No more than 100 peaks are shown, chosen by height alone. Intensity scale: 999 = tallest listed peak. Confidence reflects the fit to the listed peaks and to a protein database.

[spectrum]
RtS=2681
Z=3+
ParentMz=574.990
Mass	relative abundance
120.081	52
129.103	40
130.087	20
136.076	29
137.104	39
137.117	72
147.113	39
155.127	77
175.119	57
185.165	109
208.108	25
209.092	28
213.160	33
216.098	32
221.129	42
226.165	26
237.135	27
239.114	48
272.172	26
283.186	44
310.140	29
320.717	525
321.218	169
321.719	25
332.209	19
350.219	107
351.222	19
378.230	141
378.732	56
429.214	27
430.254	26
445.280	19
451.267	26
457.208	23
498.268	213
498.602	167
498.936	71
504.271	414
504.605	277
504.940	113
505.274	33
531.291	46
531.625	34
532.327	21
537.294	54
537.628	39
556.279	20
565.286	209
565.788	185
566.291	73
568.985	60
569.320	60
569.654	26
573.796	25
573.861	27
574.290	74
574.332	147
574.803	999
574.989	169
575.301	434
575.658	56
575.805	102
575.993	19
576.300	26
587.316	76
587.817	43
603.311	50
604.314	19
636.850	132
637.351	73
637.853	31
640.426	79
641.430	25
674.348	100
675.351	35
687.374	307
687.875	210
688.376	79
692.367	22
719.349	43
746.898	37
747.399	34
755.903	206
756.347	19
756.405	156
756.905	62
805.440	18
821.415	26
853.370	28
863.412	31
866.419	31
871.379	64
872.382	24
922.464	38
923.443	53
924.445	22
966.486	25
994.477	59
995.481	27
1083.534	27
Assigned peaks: 175.119 y1 | 185.165 a2 | 213.160 b2 | 237.135 int VH | 239.114 int HT | 320.717 y5++ | 321.218 y5++ 13C | 321.719 y5++ 13C2 | 332.209 b3-H2O | 350.219 b3 | 351.222 b3 13C | 378.230 y6++ | 378.732 y6++ 13C | 451.267 b4 | 504.271 y13+++ | 504.605 y13+++ 13C | 504.940 y13+++ 13C2 | 505.274 y13+++ 13C3 | 532.327 b5-H2O | 537.294 y14+++ | 537.628 y14+++ 13C | 568.985 p-H2O+++ | 569.320 p-H2O+++ 13C | 569.654 p-H2O+++ 13C2 | 574.989 p+++ | 587.316 y10++ | 587.817 y10++ 13C | 636.850 y11++ | 637.351 y11++ 13C | 637.853 y11++ 13C2 | 640.426 y5 | 641.430 y5 13C | 687.374 y12++ | 687.875 y12++ 13C | 688.376 y12++ 13C2 | 746.898 y13-H2O++ | 747.399 y13-H2O++ 13C | 755.903 y13++ | 756.405 y13++ 13C | 756.905 y13++ 13C2 | 805.440 y14++ | 1083.534 b10
Peptide candidates:
* IVHTVTTTDDPVIRR, probability 0.99
Modifications: none
Explained intensity: 49%

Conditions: The material is from Drosophila melanogaster. The sample: strain: S2R+; material: cells; silac mix: Hakai knockdown (heavy) vs lacZ control knockdown (light), forward. Protease: trypsin. MS2 spectra: HCD, acquired on Q Exactive Plus.